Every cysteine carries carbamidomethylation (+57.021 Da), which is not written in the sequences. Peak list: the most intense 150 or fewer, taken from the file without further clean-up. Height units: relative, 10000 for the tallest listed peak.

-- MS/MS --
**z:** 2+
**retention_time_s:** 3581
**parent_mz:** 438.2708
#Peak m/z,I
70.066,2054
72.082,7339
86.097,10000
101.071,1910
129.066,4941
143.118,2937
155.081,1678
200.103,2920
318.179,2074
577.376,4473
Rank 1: AGAVGFLLK
Confidence: 90%
Modified residues: none
Formula: C42H70N10O10
Precursor mass error: -0.7 ppm
Order not shown by the fragments: A1-G2, G5-K9
Marked peaks: 577.38 y5 | 129.07 b2 +AG | 200.10 b3 +A | 101.07 a2 | 318.18 GFL internal | 72.08 imm(V) | 86.10 imm(L/I)

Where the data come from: Derived from Microbacterium sp. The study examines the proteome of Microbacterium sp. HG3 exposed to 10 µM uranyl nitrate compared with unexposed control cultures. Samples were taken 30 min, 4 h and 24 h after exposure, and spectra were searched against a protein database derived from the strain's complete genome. Recorded for this sample: strain: HG3. The protease used was trypsin. Mass spectrometer: Q Exactive HF.